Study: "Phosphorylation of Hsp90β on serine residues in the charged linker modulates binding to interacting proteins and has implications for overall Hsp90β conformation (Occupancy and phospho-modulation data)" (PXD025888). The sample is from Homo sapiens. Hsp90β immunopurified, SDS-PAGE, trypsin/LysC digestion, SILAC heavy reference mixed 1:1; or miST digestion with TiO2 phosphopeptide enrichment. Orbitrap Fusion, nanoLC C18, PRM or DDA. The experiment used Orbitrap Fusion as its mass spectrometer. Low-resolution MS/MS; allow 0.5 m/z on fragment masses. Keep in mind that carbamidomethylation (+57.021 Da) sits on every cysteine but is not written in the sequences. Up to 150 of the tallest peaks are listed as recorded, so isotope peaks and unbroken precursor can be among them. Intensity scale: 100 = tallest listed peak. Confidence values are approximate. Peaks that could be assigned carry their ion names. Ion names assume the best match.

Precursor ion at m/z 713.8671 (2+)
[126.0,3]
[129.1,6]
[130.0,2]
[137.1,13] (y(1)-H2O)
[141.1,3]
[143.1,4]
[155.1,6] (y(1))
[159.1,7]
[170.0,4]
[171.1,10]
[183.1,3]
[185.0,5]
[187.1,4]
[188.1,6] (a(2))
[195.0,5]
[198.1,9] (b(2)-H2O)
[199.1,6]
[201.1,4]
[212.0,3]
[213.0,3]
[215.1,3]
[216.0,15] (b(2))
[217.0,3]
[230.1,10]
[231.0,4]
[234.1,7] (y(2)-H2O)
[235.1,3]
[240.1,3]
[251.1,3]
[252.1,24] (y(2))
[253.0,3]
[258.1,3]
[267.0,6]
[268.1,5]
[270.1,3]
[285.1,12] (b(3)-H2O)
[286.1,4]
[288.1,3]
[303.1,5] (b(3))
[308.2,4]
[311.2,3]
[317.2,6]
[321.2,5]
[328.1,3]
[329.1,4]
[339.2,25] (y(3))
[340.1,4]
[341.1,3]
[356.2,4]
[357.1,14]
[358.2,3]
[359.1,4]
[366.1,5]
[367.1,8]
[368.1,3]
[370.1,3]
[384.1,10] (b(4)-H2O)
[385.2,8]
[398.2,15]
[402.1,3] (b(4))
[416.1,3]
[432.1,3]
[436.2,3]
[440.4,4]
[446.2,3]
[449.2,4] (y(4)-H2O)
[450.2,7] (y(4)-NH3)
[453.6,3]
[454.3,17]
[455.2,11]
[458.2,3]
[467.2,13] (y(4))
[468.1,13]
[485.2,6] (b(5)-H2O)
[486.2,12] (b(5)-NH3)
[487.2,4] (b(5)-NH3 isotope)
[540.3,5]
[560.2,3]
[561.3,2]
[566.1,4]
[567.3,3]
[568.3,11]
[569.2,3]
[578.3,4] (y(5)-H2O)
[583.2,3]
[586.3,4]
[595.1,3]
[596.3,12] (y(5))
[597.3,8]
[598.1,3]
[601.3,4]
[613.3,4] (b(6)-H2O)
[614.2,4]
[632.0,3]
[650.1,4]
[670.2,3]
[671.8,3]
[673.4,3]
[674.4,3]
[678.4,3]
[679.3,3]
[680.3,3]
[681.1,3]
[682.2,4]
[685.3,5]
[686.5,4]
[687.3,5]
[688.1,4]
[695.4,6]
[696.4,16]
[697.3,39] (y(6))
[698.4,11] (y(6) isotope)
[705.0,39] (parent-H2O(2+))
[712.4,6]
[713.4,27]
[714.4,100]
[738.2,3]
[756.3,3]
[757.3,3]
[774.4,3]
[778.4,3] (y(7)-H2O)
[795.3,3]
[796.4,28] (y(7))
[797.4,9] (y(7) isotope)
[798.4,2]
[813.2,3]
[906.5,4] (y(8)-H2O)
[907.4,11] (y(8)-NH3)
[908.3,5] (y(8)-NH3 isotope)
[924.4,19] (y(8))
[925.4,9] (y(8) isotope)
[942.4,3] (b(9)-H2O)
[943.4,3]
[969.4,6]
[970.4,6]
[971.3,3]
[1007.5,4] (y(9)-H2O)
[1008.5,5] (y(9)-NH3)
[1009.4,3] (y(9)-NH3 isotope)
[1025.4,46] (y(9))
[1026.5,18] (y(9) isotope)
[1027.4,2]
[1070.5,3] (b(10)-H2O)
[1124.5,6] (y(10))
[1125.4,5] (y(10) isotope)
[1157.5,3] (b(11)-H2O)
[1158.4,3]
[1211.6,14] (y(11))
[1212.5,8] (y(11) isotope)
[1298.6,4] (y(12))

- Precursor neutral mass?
  First m/z − 1.00728, then × 2: 1425.720 Da.

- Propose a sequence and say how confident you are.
  QSSVTQVTEQSPK(+8.01)
Estimated confidence: confident, 99%

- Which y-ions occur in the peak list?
  y1, y2, y3, y4, y5, y6, y7, y8, y9, y10, y11 and y12.

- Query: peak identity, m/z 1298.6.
  The peak at m/z 1298.6 comes from y(12), that is, the last 12 residues (SSVTQVTEQSPK), charge 1+.

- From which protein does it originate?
  Zinc finger protein 638 (ZNF638, Q14966), residues 118 to 130.

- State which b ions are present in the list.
  b2, b3 and b4.